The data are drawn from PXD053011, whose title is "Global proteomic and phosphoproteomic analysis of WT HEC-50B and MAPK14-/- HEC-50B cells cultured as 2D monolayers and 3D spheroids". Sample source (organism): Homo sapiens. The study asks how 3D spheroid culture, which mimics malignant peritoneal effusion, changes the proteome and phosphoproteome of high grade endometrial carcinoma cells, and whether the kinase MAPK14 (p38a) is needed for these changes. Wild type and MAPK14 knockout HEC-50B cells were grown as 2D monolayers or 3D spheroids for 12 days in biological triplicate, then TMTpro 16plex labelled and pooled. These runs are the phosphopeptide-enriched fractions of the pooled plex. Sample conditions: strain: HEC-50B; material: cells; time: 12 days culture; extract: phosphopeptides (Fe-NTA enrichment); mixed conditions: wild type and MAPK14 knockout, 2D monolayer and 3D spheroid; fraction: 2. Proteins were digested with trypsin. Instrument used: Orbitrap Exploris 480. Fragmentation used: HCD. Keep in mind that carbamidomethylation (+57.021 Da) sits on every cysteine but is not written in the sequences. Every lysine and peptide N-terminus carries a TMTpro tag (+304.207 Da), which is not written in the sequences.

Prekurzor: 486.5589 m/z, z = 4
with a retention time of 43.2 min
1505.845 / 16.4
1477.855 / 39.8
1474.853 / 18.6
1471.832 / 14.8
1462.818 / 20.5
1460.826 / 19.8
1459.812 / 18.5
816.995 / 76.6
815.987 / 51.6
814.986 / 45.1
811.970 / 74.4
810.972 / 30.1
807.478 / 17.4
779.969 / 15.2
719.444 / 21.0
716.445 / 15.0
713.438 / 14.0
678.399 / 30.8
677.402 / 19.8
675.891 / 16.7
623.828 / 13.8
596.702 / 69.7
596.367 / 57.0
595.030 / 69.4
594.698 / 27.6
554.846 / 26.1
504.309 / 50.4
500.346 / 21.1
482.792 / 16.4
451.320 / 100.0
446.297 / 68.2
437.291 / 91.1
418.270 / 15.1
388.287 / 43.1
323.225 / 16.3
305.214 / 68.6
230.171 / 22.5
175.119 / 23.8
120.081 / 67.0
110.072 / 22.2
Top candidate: KLEEVERK [probable, 90%]
Elemental formula: C68[13C]21H154N16[15N]6O24 | Error: +1.6 ppm | Explained intensity: 17% | Backbone bonds with an ion: 3 of 7 | Source protein: Eukaryotic translation initiation factor 3 subunit A (EIF3A, Q14152) | Position in protein: 850-857 | Taxon: Homo sapiens | Precursor neutral mass: 1942.206 Da
Fragment ions:
305.214 tag ion
418.270 y4 2+
451.320 y1
482.792 y5 2+
554.846 b4 2+
719.444 y3-NH3